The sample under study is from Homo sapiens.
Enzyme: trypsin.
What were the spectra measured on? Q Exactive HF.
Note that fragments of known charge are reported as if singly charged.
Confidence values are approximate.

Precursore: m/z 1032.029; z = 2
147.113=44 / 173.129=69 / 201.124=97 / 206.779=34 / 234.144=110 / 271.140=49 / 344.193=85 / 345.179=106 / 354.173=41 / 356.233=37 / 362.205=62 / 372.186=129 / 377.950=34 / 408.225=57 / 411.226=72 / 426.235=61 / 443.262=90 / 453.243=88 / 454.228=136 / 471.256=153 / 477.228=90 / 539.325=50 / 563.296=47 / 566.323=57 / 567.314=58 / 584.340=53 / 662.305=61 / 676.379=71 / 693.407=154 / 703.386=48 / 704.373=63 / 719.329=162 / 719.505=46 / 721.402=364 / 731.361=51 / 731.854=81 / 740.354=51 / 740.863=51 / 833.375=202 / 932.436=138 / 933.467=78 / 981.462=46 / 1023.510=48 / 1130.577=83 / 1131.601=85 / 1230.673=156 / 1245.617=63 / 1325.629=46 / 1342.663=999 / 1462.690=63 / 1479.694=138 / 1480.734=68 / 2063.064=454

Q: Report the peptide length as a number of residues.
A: Residues: 20.

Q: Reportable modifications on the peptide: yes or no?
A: No, there is none to report.

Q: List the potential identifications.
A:
1. SLGNVIHPDVVVNGGQDQSK [0.99]

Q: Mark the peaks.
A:
* 147.113 = y(1)
* 173.129 = a(2)
* 201.124 = b(2)
* 234.144 = y(2)
* 271.140 = GNV internal
* 344.193 = y(3)-18
* 345.179 = y(3)-17
* 354.173 = b(4)-18
* 362.205 = y(3)
* 372.186 = b(4)
* 443.262 = a(5)
* 453.243 = b(5)-18
* 454.228 = b(5)-17
* 471.256 = b(5)
* 477.228 = y(4)
* 566.323 = b(6)-18
* 567.314 = b(6)-17
* 584.340 = b(6)
* 662.305 = y(6)
* 693.407 = a(7)
* 703.386 = b(7)-18
* 704.373 = b(7)-17
* 719.329 = y(7)
* 721.402 = b(7)
* 731.361 = y(14)-18^2
* 731.854 = y(14)-17^2
* 740.354 = y(14)^2
* 833.375 = y(8)
* 932.436 = y(9)
* 933.467 = b(9)
* 1023.510 = precursor-17^2
* 1130.577 = y(11)
* 1131.601 = b(11)
* 1230.673 = b(12)
* 1245.617 = y(12)
* 1325.629 = y(13)-17
* 1342.663 = y(13)
* 1462.690 = y(14)-17
* 1479.694 = y(14)